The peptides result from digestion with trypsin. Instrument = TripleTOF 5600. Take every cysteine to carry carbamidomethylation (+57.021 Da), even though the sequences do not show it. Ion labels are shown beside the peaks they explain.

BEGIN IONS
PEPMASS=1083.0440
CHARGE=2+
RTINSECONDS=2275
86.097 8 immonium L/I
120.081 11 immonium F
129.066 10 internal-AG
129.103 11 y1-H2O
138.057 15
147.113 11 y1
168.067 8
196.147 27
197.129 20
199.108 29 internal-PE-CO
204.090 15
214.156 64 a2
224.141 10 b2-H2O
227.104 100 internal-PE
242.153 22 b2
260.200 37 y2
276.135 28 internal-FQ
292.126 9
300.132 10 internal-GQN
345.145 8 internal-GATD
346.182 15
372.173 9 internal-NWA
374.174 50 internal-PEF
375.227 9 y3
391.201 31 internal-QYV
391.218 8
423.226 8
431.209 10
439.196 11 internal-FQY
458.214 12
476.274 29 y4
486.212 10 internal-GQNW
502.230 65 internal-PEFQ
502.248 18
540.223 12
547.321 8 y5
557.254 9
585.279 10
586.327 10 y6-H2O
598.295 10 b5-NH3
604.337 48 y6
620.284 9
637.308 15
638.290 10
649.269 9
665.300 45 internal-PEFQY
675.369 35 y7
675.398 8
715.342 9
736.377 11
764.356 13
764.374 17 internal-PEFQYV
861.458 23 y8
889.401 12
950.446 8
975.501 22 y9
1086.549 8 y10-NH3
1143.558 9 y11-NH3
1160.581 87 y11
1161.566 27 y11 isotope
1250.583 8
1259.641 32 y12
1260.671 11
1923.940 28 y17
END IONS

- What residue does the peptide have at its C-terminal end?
  Lysine, written K.

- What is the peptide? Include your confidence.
  1) QIPEFQYVGQNWAGATDIK (prob. 0.99)